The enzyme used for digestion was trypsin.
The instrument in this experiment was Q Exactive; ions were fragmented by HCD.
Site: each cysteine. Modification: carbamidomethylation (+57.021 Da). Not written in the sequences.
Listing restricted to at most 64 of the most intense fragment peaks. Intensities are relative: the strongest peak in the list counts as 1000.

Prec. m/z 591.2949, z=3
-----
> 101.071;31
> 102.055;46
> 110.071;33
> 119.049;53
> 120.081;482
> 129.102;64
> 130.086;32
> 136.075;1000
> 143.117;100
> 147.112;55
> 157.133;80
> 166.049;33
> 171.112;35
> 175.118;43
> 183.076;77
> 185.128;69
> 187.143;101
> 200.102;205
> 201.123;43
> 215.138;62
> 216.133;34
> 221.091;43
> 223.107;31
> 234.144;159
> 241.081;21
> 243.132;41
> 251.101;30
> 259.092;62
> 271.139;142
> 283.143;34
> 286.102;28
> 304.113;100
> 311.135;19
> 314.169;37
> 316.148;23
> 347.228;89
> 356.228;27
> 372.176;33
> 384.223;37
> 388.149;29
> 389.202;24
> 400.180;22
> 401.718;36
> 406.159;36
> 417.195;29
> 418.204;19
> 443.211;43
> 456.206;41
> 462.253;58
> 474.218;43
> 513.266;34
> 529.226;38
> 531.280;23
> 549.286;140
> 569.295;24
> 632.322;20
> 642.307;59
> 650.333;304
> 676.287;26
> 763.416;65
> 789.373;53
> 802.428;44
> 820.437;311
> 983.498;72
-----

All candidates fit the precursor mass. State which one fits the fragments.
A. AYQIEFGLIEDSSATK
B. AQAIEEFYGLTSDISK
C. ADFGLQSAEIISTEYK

Candidate B, AQAIEEFYGLTSDISK. Looking at matched b and y ions, we get 1 for A, 15 for B and 1 for C.

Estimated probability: 0.99
Annotation: y1 = 147.112, y2 = 234.144, y3 = 347.228, y4 = 462.253, y5 = 549.286, y6 = 650.333, y7 = 763.416, y8 = 820.437, y9 = 983.498, b2 = 200.102, b3 = 271.139, b4 = 384.223, b5 = 513.266, b6 = 642.307, b7 = 789.373, y1-18 = 129.102, y1-17 = 130.086, y2-18 = 216.133, y5-18 = 531.280, y6-18 = 632.322, y8-18 = 802.428, y8-18^2 = 401.718, b2-17 = 183.076, a4 = 356.228, int GL-28 = 143.117, int AI-28 = 157.133, int GL = 171.112, int AI = 185.128, int LT-28 = 187.143, int IS = 201.123, int LT = 215.138, int YG = 221.091, int EE-18 = 241.081, int IE = 243.132, int EE = 259.092, int FY-28 = 283.143, int TSD-18 = 286.102, int TSD = 304.113, int FY = 311.135, int AIE = 314.169, int SDI = 316.148, int IEE = 372.176, int EEF-18 = 388.149, int EEF = 406.159, int LTSD = 417.195, int AIEE = 443.211, Q immonium = 101.071, E immonium = 102.055, F immonium = 120.081, Y immonium = 136.075